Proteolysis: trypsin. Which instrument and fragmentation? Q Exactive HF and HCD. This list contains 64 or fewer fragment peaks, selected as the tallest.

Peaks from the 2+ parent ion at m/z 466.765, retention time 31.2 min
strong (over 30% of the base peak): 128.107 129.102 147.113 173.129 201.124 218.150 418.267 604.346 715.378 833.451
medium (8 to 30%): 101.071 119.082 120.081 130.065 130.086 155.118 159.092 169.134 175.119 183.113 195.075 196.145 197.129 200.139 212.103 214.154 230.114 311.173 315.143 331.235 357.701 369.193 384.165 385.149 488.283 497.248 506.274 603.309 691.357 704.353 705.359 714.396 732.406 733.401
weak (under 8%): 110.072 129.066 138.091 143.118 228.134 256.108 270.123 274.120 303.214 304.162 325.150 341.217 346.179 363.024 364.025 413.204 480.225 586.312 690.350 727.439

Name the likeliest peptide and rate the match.
VTQWSIAK
Match probability: 99%
Runners-up: nothing close

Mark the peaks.
147.113 [y(1)]; 218.150 [y(2)]; 331.235 [y(3)]; 418.267 [y(4)]; 604.346 [y(5)]; 732.406 [y(6)]; 833.451 [y(7)]; 201.124 [b(2)]; 715.378 [b(6)]; 129.102 [y(1)-H2O]; 130.086 [y(1)-NH3]; 200.139 [y(2)-H2O]; 714.396 [y(6)-H2O]; 357.701 [y(6)-H2O++]; 183.113 [b(2)-H2O]; 311.173 [b(3)-H2O]; 497.248 [b(4)-H2O]; 173.129 [a(2)]; 212.103 [int TQ-H2O]; 230.114 [int TQ]; 256.108 [int WS-H2O]; 274.120 [int WS]; 101.071 [immonium Q]; 159.092 [immonium W]

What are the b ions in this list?
b2 and b6.

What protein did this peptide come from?
Dynein axonemal intermediate chain 4 (BOP5, Q5XPS1), residues 809 to 816.